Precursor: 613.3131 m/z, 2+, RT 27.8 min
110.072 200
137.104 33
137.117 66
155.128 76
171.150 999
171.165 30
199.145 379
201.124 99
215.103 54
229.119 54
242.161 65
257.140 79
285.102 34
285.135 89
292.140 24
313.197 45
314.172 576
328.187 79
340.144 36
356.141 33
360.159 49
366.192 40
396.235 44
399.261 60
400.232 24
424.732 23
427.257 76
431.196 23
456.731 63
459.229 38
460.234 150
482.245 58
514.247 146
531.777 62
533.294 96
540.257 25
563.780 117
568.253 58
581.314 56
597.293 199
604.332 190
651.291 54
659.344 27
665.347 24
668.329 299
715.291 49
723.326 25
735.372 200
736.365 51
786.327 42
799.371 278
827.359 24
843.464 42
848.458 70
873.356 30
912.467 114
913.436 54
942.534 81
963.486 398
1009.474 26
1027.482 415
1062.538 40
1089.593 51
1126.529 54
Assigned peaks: 155.13 -> y1 +K(+8), 242.16 -> y2 +S, 313.20 -> y3 +A, 460.23 -> y4 +M(ox), 597.29 -> y5 +H, 668.33 -> y6 +A, 799.37 -> y7 +M, 456.73 -> y8^2+ +L, 1027.48 -> y9 +D, 514.25 -> y9^2+, 563.78 -> y10^2+ +V, 199.15 -> b2 +VV, 314.17 -> b3 +D, 427.26 -> b4 +L, 913.44 -> b8, 137.12 -> y1-H2O, 396.24 -> y4-CH4SO, 533.29 -> y5-CH4SO, 604.33 -> y6-CH4SO, 735.37 -> y7-CH4SO, 848.46 -> y8-CH4SO, 424.73 -> y8-CH4SO^2+, 963.49 -> y9-CH4SO, 1009.47 -> y9-H2O, 482.25 -> y9-CH4SO^2+, 531.78 -> y10-CH4SO^2+, 171.15 -> a2, 399.26 -> a4, 581.31 -> precursor-CH4SO^2+, 201.12 -> internal-DL-CO, 215.10 -> internal-VD, 229.12 -> internal-DL, 285.10 -> internal-HM(ox), 328.19 -> internal-VDL, 340.14 -> internal-MAH, 356.14 -> internal-AHM(ox), 360.16 -> internal-DLM, 431.20 -> internal-DLMA, 459.23 -> internal-VDLM, 110.07 -> imm H
ID: VVDLMAHM(ox)ASK(+8) (prob. 99%)
Modified residues: oxidation on M8 and a heavy SILAC label on K11
Molecular formula: C45[13C]6H88N12[15N]2O16S2
Monoisotopic mass: 1224.6086 Da
Error: +2.5 ppm
Explained intensity: 84%
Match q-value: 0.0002
From protein: Glyceraldehyde-3-phosphate dehydrogenase (GAPDH, P04406)
Neutral mass: 1224.612 Da

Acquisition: organism=Homo sapiens. Conditions of this sample: strain: SNU-16; material: cells; health: stomach cancer; fraction: fraction 6. Cleavage enzyme: trypsin. Mass spectrometer: Q Exactive. Fragmentation method: HCD.